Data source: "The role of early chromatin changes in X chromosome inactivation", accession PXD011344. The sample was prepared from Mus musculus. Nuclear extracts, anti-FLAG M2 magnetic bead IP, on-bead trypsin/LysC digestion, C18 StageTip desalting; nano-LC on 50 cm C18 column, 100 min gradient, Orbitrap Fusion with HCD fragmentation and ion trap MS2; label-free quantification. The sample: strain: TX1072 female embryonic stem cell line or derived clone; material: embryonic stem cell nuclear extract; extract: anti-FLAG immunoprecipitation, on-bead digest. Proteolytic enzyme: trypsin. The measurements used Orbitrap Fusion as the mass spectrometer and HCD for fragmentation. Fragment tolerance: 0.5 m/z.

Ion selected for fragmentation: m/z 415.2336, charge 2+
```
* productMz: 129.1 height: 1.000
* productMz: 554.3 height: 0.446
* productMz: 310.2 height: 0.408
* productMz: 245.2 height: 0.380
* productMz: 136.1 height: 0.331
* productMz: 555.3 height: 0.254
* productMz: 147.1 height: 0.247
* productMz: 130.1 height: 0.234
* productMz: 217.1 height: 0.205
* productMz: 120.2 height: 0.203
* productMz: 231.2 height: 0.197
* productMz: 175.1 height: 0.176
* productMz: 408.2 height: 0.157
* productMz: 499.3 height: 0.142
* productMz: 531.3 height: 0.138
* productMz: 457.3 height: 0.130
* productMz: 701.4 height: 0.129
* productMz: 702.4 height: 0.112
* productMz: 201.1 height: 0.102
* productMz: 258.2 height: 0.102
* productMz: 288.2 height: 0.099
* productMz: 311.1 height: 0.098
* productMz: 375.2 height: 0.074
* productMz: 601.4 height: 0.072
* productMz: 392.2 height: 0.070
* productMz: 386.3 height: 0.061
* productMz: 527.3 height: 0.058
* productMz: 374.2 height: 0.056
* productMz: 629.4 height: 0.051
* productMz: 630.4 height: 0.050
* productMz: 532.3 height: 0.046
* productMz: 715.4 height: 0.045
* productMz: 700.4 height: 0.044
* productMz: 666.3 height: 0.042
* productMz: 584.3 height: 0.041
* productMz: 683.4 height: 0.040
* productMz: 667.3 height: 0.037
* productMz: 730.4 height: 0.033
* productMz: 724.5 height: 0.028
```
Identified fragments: 129.1 (y1-H2O), 147.1 (y1), 201.1 (y4++), 499.3 (y5), 527.3 (b5), 584.3 (b6), 666.3 (b7-NH3), 683.4 (b7), 701.4 (y7)
Putative peptide: QAMVPGVK (confidence 0.90)
Mods: none | Elemental formula: C36H64N10O10S | Calculated monoisotopic mass: 828.4528 Da | Matched intensity: 29% | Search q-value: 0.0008 | From protein: Isoform 2 of RAS protein activator like-3 (Rasal3, Q8C2K5-2) | Position in protein: 114-121 | Precursor neutral mass: 828.453 Da